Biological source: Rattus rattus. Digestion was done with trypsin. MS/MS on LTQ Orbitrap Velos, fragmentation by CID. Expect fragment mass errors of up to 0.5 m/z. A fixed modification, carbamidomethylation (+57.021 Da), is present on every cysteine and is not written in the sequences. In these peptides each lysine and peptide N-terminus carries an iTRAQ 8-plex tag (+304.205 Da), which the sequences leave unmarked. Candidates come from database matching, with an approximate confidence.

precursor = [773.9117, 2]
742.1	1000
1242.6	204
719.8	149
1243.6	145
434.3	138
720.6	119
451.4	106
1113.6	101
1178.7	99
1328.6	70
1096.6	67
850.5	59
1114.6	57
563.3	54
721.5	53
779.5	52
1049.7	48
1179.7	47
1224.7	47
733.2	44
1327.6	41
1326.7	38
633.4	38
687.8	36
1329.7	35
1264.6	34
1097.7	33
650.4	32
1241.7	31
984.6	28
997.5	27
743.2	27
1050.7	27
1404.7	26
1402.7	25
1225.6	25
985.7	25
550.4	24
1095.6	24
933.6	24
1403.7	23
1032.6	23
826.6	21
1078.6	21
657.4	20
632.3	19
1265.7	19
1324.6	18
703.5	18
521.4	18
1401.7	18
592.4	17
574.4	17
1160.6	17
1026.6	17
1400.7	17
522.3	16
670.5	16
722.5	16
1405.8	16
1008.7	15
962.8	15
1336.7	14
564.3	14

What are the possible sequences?
ESAEEM[+15.9949]VK (confidence 0.99)

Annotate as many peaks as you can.
- y1, 451.4
- y2, 550.4
- y4, 826.6
- y7, 1113.6
- b1, 434.3
- b5, 850.5
- b6, 997.5
- y7-H2O, 1095.6
- b7-H2O, 1078.6
- y7 isotope, 1114.6